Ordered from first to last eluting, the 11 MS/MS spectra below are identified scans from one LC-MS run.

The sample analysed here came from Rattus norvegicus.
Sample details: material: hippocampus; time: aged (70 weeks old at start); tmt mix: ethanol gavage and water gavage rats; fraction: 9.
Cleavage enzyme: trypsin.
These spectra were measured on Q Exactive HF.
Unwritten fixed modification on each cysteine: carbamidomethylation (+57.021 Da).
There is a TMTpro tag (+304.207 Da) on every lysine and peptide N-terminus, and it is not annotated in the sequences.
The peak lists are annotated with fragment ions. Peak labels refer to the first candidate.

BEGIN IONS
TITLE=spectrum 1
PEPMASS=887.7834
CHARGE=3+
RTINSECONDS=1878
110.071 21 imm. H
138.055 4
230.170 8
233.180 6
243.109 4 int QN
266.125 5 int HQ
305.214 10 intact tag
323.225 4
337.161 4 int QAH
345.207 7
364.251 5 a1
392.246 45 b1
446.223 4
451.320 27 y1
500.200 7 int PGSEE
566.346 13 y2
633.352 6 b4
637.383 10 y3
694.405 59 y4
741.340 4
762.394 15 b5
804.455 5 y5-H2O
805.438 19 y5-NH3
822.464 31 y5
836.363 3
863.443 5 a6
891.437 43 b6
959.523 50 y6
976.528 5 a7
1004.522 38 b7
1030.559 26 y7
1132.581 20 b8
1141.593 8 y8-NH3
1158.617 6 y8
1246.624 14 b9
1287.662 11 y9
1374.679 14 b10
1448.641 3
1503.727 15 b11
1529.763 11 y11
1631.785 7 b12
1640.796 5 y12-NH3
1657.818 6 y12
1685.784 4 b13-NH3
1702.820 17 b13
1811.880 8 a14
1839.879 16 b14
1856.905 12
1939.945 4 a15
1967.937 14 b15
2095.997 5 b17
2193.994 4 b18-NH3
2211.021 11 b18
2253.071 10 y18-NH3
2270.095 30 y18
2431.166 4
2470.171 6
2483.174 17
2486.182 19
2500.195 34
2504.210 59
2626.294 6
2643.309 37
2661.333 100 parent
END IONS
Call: SPGSEEIQNQEQAHQGADK - firm, 99%
Calculated monoisotopic mass: 2660.3287 Da

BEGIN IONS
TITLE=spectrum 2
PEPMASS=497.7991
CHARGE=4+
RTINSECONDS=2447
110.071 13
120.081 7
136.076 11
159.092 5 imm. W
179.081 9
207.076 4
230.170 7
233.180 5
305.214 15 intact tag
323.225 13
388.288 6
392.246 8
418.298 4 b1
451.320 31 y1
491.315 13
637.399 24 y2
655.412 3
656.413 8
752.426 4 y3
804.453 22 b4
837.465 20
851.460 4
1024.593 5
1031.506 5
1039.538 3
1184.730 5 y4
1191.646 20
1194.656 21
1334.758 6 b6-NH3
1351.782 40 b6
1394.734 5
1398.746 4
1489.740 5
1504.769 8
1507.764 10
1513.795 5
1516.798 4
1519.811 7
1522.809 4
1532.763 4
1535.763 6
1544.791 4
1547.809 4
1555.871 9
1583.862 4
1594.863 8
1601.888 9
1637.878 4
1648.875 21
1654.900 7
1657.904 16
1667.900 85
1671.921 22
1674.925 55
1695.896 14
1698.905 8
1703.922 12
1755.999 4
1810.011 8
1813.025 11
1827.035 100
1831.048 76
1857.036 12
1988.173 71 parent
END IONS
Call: IRDDKDWK - good, 90%
Calculated monoisotopic mass: 1987.1672 Da

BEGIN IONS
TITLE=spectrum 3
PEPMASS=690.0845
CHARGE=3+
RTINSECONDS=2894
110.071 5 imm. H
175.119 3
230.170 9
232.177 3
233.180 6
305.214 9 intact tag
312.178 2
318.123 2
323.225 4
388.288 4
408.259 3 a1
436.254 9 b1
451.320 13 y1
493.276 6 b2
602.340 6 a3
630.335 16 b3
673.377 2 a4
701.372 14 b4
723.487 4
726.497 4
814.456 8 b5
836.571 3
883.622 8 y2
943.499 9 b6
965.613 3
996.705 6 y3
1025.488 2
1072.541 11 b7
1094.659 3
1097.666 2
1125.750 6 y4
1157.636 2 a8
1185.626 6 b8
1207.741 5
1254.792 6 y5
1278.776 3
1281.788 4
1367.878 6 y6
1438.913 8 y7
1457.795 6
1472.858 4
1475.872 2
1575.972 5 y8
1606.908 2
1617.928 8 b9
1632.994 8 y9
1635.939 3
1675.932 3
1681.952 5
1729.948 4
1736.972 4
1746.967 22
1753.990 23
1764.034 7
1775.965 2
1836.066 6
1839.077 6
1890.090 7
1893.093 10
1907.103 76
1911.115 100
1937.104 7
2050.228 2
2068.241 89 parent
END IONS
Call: MGHALEEIKK - firm, 99%
Calculated monoisotopic mass: 2067.2332 Da

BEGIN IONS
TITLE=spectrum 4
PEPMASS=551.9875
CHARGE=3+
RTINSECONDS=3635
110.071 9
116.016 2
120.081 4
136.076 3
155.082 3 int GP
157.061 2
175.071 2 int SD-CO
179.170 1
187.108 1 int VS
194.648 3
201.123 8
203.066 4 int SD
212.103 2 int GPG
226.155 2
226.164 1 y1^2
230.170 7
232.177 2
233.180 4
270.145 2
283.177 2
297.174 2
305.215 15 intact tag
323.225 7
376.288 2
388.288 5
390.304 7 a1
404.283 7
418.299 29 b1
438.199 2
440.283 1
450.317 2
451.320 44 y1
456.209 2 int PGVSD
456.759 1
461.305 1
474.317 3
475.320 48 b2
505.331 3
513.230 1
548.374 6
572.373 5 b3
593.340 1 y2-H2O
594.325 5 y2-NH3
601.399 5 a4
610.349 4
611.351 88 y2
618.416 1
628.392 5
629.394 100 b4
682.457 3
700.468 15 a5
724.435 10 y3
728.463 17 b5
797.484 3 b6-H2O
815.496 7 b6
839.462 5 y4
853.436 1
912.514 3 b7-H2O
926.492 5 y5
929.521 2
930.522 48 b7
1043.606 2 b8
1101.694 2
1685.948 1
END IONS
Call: LGPGVSDICK - firm, 99%
Calculated monoisotopic mass: 1652.9417 Da

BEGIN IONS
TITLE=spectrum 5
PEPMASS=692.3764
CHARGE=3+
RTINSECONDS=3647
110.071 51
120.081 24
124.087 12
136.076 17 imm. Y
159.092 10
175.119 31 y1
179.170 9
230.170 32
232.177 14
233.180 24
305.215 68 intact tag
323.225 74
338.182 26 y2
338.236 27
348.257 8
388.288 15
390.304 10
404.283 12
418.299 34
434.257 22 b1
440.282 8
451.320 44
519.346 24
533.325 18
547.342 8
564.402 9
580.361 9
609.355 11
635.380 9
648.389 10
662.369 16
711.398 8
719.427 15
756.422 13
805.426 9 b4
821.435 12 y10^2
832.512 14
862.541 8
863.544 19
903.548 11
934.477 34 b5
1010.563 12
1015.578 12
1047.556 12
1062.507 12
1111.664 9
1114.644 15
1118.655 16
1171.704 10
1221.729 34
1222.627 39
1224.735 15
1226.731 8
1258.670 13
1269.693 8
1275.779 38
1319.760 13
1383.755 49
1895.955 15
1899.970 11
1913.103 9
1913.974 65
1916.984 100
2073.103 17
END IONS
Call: EEELEELKEYR - good, 90%
Calculated monoisotopic mass: 2074.1079 Da

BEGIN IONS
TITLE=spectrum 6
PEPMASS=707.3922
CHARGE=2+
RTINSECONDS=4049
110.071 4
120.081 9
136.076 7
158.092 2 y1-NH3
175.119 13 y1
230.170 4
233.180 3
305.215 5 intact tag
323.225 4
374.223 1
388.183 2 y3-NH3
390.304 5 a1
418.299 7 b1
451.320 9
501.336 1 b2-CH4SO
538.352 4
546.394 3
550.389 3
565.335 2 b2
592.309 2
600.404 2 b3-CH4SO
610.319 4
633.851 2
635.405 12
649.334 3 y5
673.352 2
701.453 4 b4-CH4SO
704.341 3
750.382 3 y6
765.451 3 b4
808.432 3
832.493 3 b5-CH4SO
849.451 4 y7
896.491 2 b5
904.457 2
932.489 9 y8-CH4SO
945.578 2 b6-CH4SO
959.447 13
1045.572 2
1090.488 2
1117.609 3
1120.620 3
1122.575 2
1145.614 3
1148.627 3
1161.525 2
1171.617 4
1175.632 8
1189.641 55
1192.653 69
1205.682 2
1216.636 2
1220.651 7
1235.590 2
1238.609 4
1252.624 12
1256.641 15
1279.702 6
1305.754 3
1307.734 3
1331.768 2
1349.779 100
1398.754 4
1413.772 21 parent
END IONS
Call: LM(ox)VTMLTER - good, 90%
Calculated monoisotopic mass: 1412.7692 Da

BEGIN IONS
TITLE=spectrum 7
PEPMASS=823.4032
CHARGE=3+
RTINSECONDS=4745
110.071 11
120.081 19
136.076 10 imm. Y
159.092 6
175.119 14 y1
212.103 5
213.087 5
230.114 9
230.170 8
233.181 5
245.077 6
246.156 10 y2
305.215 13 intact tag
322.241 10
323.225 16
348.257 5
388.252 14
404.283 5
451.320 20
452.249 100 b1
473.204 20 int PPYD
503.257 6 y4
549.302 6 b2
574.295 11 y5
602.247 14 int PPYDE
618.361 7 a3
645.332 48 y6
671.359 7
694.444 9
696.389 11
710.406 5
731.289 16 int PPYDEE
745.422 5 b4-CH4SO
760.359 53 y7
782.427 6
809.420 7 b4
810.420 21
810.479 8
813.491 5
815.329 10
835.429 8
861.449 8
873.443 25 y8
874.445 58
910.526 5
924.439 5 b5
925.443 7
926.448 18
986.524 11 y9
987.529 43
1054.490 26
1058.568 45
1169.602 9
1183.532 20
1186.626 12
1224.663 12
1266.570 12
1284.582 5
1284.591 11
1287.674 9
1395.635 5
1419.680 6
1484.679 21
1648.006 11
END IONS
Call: M(ox)PPYDEETQAIIDAAQEAR - firm, 99%
Calculated monoisotopic mass: 2467.1862 Da

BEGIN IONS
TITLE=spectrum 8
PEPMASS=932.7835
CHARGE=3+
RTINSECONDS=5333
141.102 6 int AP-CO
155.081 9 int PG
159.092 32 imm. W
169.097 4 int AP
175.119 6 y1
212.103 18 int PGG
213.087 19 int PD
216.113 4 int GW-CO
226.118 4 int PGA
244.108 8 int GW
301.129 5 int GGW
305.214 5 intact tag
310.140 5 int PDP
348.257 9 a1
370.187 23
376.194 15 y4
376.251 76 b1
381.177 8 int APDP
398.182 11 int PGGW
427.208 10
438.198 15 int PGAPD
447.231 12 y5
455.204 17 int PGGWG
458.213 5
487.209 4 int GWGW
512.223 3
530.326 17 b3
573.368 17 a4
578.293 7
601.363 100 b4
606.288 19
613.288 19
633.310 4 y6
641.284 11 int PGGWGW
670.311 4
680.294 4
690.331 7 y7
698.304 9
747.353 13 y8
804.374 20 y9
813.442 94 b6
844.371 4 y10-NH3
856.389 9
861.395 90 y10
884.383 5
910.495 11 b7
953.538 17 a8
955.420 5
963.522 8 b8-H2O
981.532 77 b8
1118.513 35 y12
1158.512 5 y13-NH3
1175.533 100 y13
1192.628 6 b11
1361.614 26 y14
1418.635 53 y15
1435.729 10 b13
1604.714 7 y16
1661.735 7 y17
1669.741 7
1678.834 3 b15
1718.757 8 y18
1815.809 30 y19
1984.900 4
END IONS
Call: APGAPDPAPGGWGWGWAGGGGWAGGSR - firm, 99%
Calculated monoisotopic mass: 2795.3278 Da

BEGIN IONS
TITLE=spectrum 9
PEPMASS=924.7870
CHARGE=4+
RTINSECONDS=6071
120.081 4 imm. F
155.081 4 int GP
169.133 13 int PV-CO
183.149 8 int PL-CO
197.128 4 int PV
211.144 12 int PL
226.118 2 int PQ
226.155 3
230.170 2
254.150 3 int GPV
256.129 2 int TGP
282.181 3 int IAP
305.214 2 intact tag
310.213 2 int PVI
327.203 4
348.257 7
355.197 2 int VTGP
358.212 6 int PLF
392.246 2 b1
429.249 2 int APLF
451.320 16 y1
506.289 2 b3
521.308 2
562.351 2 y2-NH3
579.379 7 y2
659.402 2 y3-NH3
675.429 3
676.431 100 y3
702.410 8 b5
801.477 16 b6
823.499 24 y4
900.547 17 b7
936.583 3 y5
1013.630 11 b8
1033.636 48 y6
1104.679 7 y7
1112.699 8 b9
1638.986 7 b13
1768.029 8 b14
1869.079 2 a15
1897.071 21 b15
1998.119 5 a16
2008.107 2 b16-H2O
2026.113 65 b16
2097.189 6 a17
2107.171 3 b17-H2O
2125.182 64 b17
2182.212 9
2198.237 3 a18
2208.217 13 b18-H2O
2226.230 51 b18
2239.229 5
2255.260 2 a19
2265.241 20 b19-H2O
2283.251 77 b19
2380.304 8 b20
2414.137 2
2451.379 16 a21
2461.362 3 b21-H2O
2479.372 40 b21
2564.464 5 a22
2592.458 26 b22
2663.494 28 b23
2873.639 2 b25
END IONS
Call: SGGPVVVLVQLEREEEVTGPVIAPLFPQK - firm, 99%
Calculated monoisotopic mass: 3695.1159 Da

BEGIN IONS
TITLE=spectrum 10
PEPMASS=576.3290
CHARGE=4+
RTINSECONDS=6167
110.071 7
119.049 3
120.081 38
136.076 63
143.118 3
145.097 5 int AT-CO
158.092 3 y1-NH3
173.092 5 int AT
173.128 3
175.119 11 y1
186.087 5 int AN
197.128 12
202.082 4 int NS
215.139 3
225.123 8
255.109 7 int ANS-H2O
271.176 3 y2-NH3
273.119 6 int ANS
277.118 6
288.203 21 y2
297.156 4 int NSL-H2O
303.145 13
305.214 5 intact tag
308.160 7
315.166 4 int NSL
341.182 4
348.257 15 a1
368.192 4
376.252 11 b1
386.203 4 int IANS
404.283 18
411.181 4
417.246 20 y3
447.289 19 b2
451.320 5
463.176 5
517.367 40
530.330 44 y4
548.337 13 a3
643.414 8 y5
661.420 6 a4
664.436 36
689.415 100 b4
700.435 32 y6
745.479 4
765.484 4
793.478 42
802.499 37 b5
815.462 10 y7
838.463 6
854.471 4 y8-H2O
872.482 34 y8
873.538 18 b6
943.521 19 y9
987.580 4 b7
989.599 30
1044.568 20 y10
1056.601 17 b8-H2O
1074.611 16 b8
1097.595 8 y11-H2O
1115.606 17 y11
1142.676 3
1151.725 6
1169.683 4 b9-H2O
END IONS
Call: AAELIANSLATAGDGLIELR - firm, 99%
Calculated monoisotopic mass: 2301.2865 Da

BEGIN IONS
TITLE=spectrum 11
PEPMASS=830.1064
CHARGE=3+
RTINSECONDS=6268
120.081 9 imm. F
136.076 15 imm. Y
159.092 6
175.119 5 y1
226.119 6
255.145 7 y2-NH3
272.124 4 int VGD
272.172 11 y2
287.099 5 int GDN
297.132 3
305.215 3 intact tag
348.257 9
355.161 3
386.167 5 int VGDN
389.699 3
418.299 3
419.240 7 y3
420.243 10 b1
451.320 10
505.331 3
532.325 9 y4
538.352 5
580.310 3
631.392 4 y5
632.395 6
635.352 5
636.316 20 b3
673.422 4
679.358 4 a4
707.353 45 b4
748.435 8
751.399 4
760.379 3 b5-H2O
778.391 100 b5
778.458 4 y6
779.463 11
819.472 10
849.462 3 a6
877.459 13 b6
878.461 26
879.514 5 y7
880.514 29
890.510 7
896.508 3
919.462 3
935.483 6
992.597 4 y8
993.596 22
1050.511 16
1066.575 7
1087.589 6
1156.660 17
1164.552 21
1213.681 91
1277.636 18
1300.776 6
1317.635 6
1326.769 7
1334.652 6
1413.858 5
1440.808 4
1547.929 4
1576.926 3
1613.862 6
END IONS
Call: DTDAAVGDNIGYITFVLFPR - firm, 99%
Calculated monoisotopic mass: 2487.2970 Da